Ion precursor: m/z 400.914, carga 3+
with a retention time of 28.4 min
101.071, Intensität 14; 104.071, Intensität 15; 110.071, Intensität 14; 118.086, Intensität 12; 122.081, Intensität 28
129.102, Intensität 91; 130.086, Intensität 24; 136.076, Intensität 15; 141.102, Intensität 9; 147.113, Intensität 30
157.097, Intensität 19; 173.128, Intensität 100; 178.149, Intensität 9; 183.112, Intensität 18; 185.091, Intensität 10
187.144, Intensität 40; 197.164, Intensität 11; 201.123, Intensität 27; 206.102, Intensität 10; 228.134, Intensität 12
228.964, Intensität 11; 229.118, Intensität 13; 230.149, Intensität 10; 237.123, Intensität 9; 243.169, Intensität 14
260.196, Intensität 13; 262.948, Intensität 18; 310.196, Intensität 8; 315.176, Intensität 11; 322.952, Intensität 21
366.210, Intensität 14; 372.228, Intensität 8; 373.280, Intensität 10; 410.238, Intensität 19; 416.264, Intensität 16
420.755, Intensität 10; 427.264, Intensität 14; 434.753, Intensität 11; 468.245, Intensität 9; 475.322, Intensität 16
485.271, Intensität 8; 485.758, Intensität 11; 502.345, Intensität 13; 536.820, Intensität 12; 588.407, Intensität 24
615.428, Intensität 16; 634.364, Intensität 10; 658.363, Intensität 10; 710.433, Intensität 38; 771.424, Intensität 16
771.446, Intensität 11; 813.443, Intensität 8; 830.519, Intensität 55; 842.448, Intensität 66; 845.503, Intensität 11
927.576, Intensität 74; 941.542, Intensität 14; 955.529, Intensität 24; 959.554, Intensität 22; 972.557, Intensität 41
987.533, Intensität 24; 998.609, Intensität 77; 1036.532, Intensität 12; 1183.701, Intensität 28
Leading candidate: KLNEQSKLLK, very strong, 99%
PTMs: none | Calculated monoisotopic mass: 1199.7238 Da | Explained intensity: 24% | Backbone bonds with an ion: 8 of 9 | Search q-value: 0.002 | Measured neutral mass: 1199.720 Da | Order not fixed by the main ion series: S6-K7
Peak labels: 101.07 [imm. Q] | 129.10 [y1-H2O] | 130.09 [y1-NH3] | 147.11 [y1] | 187.14 [y3 2+] | 243.17 [y2-NH3] | 260.20 [y2] | 373.28 [y3] | 468.25 [b4-NH3] | 485.27 [b4] | 536.82 [y9 2+] | 588.41 [y5] | 845.50 [y7] | 941.54 [b8] | 959.55 [y8]

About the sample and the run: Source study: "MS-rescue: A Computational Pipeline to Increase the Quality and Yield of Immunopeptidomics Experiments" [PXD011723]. Sample from Homo sapiens. Undigested sample; no protease applied. MS used: Orbitrap Fusion Lumos.